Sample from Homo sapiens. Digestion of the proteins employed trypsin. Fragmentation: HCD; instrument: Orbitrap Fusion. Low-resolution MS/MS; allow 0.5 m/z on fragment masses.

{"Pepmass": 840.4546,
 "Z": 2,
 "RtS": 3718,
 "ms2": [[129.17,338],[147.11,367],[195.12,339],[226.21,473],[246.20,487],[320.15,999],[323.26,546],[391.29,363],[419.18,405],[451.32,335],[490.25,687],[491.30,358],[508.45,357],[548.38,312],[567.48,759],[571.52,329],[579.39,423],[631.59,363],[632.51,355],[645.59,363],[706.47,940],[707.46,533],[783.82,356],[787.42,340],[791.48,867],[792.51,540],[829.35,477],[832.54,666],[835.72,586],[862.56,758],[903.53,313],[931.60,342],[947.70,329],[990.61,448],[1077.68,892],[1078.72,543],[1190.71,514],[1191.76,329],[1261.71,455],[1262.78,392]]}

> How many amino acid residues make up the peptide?
The peptide is 16 residues long.

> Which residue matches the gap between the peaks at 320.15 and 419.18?
Spacing 99.03 -> valine (V), residue mass 99.07.

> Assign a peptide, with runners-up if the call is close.
* DGFVALSKAPDGYIVK [firm, 99%]

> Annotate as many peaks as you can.
129.17  y1-H2O
147.11  y1
246.20  y2
320.15  b3
419.18  b4
490.25  b5
579.39  y5
631.59  y12++
791.48  y7
792.51  y7 M+1
862.56  y8
990.61  y9
1077.68  y10
1078.72  y10 M+1
1190.71  y11
1191.76  y11 M+1
1261.71  y12
1262.78  y12 M+1

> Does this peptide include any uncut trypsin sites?
missed=1; after K8.

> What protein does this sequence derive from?
ATP-dependent RNA helicase DDX1 (DDX1, Q92499), residues 253 to 268.

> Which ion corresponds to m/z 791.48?
m/z 791.48 is identified as y7, representing the last 7 residues (PDGYIVK), charge 1+.